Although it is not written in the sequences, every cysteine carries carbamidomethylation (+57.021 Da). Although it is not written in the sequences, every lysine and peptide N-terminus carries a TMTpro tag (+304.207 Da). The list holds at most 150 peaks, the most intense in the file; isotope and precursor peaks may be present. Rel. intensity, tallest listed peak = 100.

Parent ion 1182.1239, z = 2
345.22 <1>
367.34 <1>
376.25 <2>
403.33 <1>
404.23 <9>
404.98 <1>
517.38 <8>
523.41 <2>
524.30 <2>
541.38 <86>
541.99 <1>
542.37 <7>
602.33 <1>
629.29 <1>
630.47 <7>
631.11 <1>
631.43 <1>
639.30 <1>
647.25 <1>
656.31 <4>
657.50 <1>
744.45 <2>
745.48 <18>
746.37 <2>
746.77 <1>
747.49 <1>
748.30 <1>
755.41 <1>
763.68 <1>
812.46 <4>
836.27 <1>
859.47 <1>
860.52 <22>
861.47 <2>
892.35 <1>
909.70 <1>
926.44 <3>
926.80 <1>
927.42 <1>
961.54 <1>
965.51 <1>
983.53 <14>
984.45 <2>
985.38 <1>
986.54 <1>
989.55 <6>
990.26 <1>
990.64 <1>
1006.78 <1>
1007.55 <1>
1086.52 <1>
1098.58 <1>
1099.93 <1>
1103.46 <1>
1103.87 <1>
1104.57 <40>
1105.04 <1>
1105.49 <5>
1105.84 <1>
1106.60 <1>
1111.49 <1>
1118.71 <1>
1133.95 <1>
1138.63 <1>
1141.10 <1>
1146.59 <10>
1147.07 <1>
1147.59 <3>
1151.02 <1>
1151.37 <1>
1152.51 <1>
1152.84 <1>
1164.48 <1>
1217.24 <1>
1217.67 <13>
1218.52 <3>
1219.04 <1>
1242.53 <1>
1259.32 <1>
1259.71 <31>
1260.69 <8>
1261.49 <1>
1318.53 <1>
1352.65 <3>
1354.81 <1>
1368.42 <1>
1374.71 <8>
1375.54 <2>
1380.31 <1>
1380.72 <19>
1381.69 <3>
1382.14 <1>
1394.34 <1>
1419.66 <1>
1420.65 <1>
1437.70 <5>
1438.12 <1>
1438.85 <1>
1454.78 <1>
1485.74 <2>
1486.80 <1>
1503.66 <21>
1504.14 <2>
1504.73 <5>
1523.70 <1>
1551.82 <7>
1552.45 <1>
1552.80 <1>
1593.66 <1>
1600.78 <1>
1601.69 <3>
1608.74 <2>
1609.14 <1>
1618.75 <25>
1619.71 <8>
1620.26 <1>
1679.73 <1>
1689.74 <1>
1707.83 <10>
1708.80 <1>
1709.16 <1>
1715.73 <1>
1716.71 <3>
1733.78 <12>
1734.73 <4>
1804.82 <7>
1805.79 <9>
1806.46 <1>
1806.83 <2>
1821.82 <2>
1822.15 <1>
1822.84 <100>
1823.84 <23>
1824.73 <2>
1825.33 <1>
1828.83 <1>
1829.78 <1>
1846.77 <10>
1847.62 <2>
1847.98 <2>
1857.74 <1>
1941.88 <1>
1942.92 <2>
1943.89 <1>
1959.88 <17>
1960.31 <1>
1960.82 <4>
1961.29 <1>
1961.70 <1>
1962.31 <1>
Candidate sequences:
#1 VLLDDEDLYGNGVDPVAVR [99%]
Modified residues: only the fixed ones; Chemical formula: C98[13C]7H168N24[15N]2O35; Theoretical neutral mass: 2362.2341 Da; Error: -0.4 ppm; Matched intensity: 85%; Bond coverage: 14 of 18; Species: Streptomyces formicae; Neutral mass: 2362.233 Da; Order taken from the database: P15-R19
Annotation: [(404.23, "b1"), (517.38, "b2"), (541.38, "y5"), (630.47, "b3"), (656.31, "y6"), (657.50, "y6 13C"), (745.48, "b4"), (746.37, "b4 13C"), (812.46, "y8"), (860.52, "b5"), (861.47, "b5 13C"), (926.44, "y9"), (983.53, "y10"), (984.45, "y10 13C"), (989.55, "b6"), (1104.57, "b7"), (1146.59, "y11"), (1217.67, "b8"), (1218.52, "b8 13C"), (1259.71, "y12"), (1260.69, "y12 13C"), (1352.65, "a9"), (1374.71, "y13"), (1375.54, "y13 13C"), (1380.72, "b9"), (1381.69, "b9 13C"), (1437.70, "b10"), (1485.74, "y14-H2O"), (1486.80, "y14-H2O 13C"), (1503.66, "y14"), (1551.82, "b11"), (1601.69, "y15-NH3"), (1608.74, "b12"), (1618.75, "y15"), (1619.71, "y15 13C"), (1707.83, "b13"), (1708.80, "b13 13C"), (1716.71, "y16-NH3"), (1733.78, "y16"), (1734.73, "y16 13C"), (1804.82, "b14-H2O"), (1805.79, "b14-NH3"), (1822.84, "b14"), (1823.84, "b14 13C"), (1846.77, "y17"), (1847.62, "y17 13C"), (1959.88, "y18")]

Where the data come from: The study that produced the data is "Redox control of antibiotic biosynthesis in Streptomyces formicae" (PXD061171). Sample species: Streptomyces formicae. Recorded for this sample: material: whole-cell biomass; medium: SFM agar; time: 5 days growth. Proteins were subjected to digestion with trypsin. The instrument in this experiment was Orbitrap Eclipse; ions were fragmented by CID. Fragments were measured at unit resolution, so match them within 0.5 m/z.